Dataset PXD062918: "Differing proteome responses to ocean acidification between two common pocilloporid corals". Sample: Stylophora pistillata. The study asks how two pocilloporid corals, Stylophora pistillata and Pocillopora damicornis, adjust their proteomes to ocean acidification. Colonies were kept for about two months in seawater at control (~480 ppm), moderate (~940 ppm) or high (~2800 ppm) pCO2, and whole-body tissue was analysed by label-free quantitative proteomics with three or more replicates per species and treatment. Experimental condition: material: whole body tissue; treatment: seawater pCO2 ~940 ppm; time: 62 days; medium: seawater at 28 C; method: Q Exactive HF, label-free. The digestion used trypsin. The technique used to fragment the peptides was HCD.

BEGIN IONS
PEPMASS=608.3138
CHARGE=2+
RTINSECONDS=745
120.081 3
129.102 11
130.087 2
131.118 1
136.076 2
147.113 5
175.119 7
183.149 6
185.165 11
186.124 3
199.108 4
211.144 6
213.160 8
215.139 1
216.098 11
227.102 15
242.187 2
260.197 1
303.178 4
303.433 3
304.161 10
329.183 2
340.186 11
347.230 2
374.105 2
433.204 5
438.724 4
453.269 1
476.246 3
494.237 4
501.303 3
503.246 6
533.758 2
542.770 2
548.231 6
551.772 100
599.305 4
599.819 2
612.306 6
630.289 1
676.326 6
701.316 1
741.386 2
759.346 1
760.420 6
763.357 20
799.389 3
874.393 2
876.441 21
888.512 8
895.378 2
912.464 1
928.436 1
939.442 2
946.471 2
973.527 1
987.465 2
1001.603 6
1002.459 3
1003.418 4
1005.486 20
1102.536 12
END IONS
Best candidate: IPELSKDEER - 0.99
Formula: C51H86N14O20
Bonds covered: 9 of 9
From protein: creatine kinase (CKM, A0A2B4RSI9)
Species: Stylophora pistillata
Observed mass: 1214.613 Da
Fragment matches: 175.12 [y(1)]; 183.15 [a(2)]; 199.11 [PE-28 internal]; 211.14 [b(2)]; 227.10 [PE internal]; 304.16 [y(2)]; 340.19 [b(3)]; 433.20 [y(3)]; 438.72 [y(7)^2+]; 453.27 [b(4)]; 494.24 [y(8)-18^2+]; 503.25 [y(8)^2+]; 542.77 [y(9)-18^2+]; 548.23 [y(4)]; 551.77 [y(9)^2+]; 599.31 [p-18^2+]; 676.33 [y(5)]; 763.36 [y(6)]; 876.44 [y(7)]; 912.46 [b(8)]; 987.47 [y(8)-18]; 1005.49 [y(8)]; 1102.54 [y(9)]
Another precursor seems to contribute: SQLKEANVSLK [z=2] - 147.11 [y(1)]; 216.10 [b(2)]; 260.20 [y(2)]; 329.18 [b(3)]; 347.23 [y(3)]; 760.42 [y(7)]; 888.51 [y(8)]; 1001.60 [y(9)]